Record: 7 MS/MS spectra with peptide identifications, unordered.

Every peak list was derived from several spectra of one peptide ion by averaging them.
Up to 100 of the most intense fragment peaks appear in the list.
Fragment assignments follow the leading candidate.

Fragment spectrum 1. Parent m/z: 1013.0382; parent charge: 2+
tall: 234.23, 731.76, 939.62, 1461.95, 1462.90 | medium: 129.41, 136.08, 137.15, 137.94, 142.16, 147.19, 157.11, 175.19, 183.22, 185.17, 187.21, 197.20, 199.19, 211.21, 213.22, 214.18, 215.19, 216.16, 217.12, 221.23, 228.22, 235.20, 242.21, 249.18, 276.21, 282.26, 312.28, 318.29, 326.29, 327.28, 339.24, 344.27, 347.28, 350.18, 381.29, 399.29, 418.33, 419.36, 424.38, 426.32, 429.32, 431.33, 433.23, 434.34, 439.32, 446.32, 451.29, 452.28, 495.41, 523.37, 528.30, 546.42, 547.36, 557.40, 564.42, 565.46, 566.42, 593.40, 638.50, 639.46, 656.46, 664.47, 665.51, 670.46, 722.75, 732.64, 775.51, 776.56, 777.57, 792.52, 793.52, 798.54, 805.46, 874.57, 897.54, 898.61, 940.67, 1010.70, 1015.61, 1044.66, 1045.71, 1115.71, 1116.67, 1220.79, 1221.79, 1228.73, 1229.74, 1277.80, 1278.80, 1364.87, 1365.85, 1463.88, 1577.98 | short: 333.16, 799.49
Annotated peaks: 147.19 y1+, 187.21 a2+, 197.20 b2-H2O+, 215.19 b2+, 234.23 y2+, 344.27 b3-H2O+, 347.28 y3+, 418.33 y4+, 419.36 y4+ M+1, 431.33 b4-H2O+, 546.42 b5-H2O+, 564.42 b5+, 565.46 y5+, 566.42 y5+ M+1, 639.46 y12++, 664.47 y6+, 665.51 y6+ M+1, 731.76 y14++, 775.51 y7-NH3+, 792.52 y7+, 793.52 y7+ M+1, 805.46 b8+, 939.62 y8+, 940.67 y8+ M+1, 1010.70 y9+, 1015.61 b10+, 1220.79 y11+, 1221.79 y11+ M+1, 1277.80 y12+, 1278.80 y12+ M+1, 1364.87 y13+, 1365.85 y13+ M+1, 1461.95 y14+, 1462.90 y14+ M+1
Top candidate: LTFSDPSGPLAFQVFAISK (very strong)
PTMs: none | Calculated monoisotopic mass: 2024.0619 Da | Share of listed intensity explained: 52% | Bond coverage: 14 of 18

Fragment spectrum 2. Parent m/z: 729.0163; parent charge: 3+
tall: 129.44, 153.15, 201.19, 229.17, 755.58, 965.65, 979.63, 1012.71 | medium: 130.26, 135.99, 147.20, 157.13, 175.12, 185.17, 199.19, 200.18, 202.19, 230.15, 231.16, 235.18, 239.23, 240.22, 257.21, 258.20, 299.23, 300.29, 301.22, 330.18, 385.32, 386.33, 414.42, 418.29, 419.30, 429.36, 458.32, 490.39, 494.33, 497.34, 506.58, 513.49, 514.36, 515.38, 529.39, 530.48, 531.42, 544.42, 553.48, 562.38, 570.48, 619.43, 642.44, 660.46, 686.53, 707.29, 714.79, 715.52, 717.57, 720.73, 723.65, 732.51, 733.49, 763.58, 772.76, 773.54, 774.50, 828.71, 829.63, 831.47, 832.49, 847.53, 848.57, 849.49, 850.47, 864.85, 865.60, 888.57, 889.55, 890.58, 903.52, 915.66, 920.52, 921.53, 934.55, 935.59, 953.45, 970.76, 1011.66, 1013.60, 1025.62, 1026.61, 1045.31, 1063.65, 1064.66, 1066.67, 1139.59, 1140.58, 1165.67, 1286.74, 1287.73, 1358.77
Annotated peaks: 147.20 y1+, 201.19 a2+, 229.17 b2+, 330.18 b3+, 385.32 y3-H2O+, 386.33 y3-NH3+, 458.32 b4+, 513.49 y8++ or y4-H2O+, 514.36 y4-NH3+, 529.39 b5+, 570.48 y9++, 642.44 b6+, 660.46 y5+, 707.29 b13++, 763.58 b14++ or y13-H2O++, 772.76 y13++, 773.54 y6+, 774.50 y6+ M+1, 864.85 y15++, 888.57 y7+, 1025.62 y8+, 1139.59 y9+, 1286.74 y10+
Top candidate: PMTQALDAAFNHDLEQQQK (very strong)
PTMs: none | Calculated monoisotopic mass: 2184.0270 Da | Share of listed intensity explained: 24% | Bond coverage: 12 of 18

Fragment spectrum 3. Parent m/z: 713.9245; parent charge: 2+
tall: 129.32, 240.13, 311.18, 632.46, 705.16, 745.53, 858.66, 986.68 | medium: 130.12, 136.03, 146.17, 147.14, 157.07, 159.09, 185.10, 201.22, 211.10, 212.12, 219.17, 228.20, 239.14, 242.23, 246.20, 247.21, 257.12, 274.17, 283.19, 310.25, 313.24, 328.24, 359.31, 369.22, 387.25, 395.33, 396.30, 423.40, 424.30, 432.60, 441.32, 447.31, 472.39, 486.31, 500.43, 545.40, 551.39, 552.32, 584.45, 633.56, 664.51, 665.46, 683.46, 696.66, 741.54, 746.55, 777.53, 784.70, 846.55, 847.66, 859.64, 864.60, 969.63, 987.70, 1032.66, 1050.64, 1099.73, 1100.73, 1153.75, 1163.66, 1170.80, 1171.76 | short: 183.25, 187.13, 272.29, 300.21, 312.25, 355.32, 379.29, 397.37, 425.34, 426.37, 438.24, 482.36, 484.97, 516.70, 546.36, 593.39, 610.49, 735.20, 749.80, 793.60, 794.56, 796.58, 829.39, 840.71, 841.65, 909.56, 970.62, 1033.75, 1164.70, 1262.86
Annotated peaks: 147.14 y1+, 159.09 imm W, 228.20 y2-H2O+, 239.14 b2-H2O+, 240.13 b2-NH3+, 246.20 y2+, 257.12 b2+, 300.21 a3+, 310.25 b3-H2O+, 311.18 b3-NH3+, 328.24 b3+, 359.31 y3+, 424.30 b4-NH3+, 425.34 b4-NH3+ M+1, 441.32 b4+, 545.40 y4+, 546.36 y4+ M+1, 551.39 b5-H2O+, 552.32 b5-NH3+, 632.46 y5+, 633.56 y5+ M+1, 664.51 b6-H2O+, 665.46 b6-NH3+, 705.16 prec-H2O++, 745.53 y6+, 746.55 y6+ M+1, 777.53 b7-H2O+, 858.66 y7+, 859.64 y7+ M+1, 864.60 b8-H2O+, 969.63 y8-NH3+, 970.62 y8-NH3+ M+1, 986.68 y8+, 987.70 y8+ M+1, 1050.64 b9-H2O+, 1099.73 y9+, 1100.73 y9+ M+1, 1153.75 y10-NH3+ or a10+, 1163.66 b10-H2O+, 1170.80 y10+, 1171.76 y10+ M+1, 1262.86 b11-H2O+
Top candidate: QQAIQIISWLVK (very strong)
PTMs: none | Calculated monoisotopic mass: 1425.8344 Da | Share of listed intensity explained: 62% | Bond coverage: 10 of 11

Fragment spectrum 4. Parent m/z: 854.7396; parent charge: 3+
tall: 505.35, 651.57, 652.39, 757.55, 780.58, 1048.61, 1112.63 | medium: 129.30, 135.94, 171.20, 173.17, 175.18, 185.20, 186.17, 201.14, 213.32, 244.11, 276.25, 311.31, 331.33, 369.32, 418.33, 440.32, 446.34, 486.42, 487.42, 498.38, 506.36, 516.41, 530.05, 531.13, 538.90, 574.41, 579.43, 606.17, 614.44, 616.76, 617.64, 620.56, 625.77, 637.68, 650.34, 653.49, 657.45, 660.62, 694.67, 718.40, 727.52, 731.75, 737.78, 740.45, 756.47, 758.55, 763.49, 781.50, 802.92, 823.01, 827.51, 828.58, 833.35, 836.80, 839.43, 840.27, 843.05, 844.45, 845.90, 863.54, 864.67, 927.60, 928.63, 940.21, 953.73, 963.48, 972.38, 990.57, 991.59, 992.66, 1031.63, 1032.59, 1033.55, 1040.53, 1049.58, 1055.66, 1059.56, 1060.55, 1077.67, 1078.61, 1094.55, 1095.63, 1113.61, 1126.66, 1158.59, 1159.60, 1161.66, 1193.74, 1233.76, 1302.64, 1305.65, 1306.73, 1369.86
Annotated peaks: 175.18 y1+, 331.33 y3+, 418.33 y4+, 440.32 b5-NH3+, 505.35 y5+, 506.36 y5+ M+1, 652.39 y6+, 653.49 y6+ M+1, 740.45 b7-NH3+, 757.55 b7+, 758.55 b7+ M+1, 763.49 y7-NH3+, 780.58 y7+, 781.50 y7+ M+1, 844.45 b8+, 927.60 y8+, 928.63 y8+ M+1, 972.38 y18++, 990.57 b9-NH3+, 1055.66 y9+, 1094.55 b10+, 1112.63 y10+, 1113.61 y10+ M+1, 1193.74 b11+, 1369.86 y13+
Top candidate: QSLGAYHSYSVGSLGQM(+15.99)QFSSGVR (very strong)
PTMs: oxidation on M17 | Calculated monoisotopic mass: 2561.1969 Da | Share of listed intensity explained: 35% | Bond coverage: 14 of 23

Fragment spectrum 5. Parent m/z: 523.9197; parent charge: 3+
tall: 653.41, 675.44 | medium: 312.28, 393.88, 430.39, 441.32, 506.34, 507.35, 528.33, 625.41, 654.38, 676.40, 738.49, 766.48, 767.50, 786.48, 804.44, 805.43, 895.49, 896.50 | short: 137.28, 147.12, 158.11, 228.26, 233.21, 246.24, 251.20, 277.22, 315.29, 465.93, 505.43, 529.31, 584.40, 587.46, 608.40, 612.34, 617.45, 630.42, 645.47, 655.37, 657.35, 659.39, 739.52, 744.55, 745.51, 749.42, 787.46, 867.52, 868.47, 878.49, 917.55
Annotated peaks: 158.11 y1-NH3+, 312.28 y2+, 393.88 y6-H2O++, 441.32 y3+, 465.93 b11+++ or y11-H2O+++, 506.34 b4+, 507.35 b4+ M+1, 528.33 y4+, 529.31 y4+ M+1, 625.41 a5+, 653.41 b5+, 654.38 b5+ M+1, 657.35 y5-H2O+, 675.44 y5+, 676.40 y5+ M+1, 738.49 a6+, 766.48 b6+, 767.50 b6+ M+1, 786.48 y6-H2O+, 787.46 y6-H2O+ M+1, 804.44 y6+, 805.43 y6+ M+1, 878.49 b7-NH3+, 895.49 b7+, 896.50 b7+ M+1, 917.55 y7+
Top candidate: RDYAFIEFSEHR (very strong)
PTMs: none | Calculated monoisotopic mass: 1568.7372 Da | Share of listed intensity explained: 85% | Bond coverage: 7 of 11

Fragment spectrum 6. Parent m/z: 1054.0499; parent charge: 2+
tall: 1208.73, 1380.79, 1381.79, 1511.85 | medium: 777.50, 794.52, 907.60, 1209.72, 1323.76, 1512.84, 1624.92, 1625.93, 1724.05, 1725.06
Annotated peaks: 777.50 y7-NH3+, 794.52 y7+, 907.60 y8+, 1208.73 y11+, 1209.72 y11+ M+1, 1323.76 y12+, 1380.79 y13+, 1381.79 y13+ M+1, 1511.85 y14+, 1512.84 y14+ M+1, 1624.92 y15+, 1625.93 y15+ M+1, 1724.05 y16+, 1725.06 y16+ M+1
Top candidate: NVGIVLMGDGLMIQEGSFVK (strong)
PTMs: none | Calculated monoisotopic mass: 2106.0853 Da | Share of listed intensity explained: 100% | Bond coverage: 8 of 19 | Protein match: ATP synthase subunit alpha, chloroplastic (atpA, P05022) | Organism: Zea mays

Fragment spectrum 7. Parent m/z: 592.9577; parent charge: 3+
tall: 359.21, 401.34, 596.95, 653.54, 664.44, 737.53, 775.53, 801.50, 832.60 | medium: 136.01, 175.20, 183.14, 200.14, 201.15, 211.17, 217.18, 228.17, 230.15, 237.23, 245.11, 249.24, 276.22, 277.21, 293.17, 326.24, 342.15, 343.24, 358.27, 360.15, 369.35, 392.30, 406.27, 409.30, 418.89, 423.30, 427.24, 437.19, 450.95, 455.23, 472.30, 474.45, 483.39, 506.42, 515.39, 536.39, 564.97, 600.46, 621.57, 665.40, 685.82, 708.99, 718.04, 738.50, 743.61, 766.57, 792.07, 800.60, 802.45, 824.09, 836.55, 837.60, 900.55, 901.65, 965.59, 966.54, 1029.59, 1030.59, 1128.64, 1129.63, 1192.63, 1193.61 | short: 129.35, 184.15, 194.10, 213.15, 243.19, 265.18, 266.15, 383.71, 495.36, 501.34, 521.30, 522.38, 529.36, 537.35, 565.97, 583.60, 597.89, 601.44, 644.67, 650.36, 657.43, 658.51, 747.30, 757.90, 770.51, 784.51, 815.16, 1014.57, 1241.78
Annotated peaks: 136.01 imm Y, 175.20 y1+, 200.14 a2+, 211.17 b2-NH3+, 228.17 b2+, 276.22 y2+, 326.24 b3-NH3+, 343.24 b3+, 401.34 y6++, 406.27 y3-NH3+, 423.30 y3+, 450.95 y7++, 455.23 b4-NH3+, 472.30 b4+, 515.39 y8++, 536.39 y4+, 537.35 y4+ M+1, 596.95 y9++, 621.57 b10++, 653.54 y10++, 664.44 y5+, 665.40 y5+ M+1, 718.04 y11++, 766.57 y12-H2O++, 775.53 y12++, 784.51 y6-NH3+, 801.50 y6+, 802.45 y6+ M+1, 832.60 y13++, 900.55 y7+, 901.65 y7+ M+1, 1029.59 y8+, 1030.59 y8+ M+1, 1192.63 y9+, 1193.61 y9+ M+1, 1241.78 b10+
Top candidate: LNDELYEVHQIM(+15.99)TR (very strong)
PTMs: oxidation on M12 | Calculated monoisotopic mass: 1775.8512 Da | Share of listed intensity explained: 50% | Bond coverage: 13 of 13

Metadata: The sample analysed here came from Zea mays. Acquired with HCD fragmentation. Expect fragment mass errors of up to 0.5 m/z.